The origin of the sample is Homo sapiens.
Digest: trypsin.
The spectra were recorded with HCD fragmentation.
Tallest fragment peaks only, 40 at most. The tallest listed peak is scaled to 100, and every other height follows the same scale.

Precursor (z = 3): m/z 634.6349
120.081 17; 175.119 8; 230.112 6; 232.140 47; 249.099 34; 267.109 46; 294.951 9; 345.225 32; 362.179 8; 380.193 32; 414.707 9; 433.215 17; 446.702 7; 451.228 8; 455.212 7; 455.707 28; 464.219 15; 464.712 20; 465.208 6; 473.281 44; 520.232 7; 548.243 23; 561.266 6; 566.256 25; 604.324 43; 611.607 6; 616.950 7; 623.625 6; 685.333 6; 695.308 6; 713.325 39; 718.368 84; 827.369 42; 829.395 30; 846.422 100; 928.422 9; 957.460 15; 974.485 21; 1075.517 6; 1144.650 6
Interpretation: EHIADFNTQQNMQLGR (confident, 99%)
Mods: none
Elemental formula: C79H124N26O27S
Monoisotopic mass: 1900.8850 Da
Precursor mass error: -1.1 ppm
Matched intensity: 90%
From protein: IQ domain-containing protein H (IQCH, Q86VS3)
Protein positions: 465-480
Protein's organism: Homo sapiens
Measured neutral mass: 1900.883 Da
Residues the ladder does not order: E1-H2
Assignments: F immonium (120.081), y1+ (175.119), int TQ (230.112), y2+ (232.140), b2-H2O+ (249.099), b2+ (267.109), y3+ (345.225), b3-H2O+ (362.179), b3+ (380.193), b4-H2O+ (433.215), b4+ (451.228), b8-H2O++ (455.707), b8++ (464.712), y4+ (473.281), b9-NH3++ (520.232), b5-H2O+ (548.243), b5+ (566.256), y5+ (604.324), a6+ (685.333), b6-H2O+ (695.308), b6+ (713.325), y6+ (718.368), b7+ (827.369), y7-NH3+ (829.395), y7+ (846.422), b8+ (928.422), y8-NH3+ (957.460), y8+ (974.485)